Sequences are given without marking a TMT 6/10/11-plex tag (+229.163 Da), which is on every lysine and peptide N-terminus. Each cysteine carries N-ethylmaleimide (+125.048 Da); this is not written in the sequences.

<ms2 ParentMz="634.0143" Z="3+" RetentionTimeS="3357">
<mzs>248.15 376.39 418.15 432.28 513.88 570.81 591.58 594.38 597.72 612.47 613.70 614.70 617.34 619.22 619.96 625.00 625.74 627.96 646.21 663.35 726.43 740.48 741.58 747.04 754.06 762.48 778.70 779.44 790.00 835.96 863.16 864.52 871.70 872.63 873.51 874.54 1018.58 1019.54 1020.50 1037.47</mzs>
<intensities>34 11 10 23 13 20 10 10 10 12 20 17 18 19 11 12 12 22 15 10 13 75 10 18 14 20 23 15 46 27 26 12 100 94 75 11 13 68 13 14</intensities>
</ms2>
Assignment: FKEYCPQVFR
Confidence: 99%
Also possible: nothing close
Modifications: only the fixed ones
Monoisotopic mass: 1899.0119 Da
Protein's organism: Mus musculus
Precursor neutral mass: 1899.021 Da
Residues the ladder does not order: K2-E3, P6-Q7, F9-R10
Marked peaks:
b7++: 740.48
b8++: 790.00
b3++: 432.28
y9++: 762.48
y5+: 646.21
y7+: 1037.47
b4++: 513.88

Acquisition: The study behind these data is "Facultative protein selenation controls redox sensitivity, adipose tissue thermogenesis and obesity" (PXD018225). Sample source (organism): Mus musculus. Digestion protease: trypsin. Peptides were fragmented with CID and the spectra were recorded on LTQ Orbitrap Velos. Fragments were measured at unit resolution, so match them within 0.5 m/z.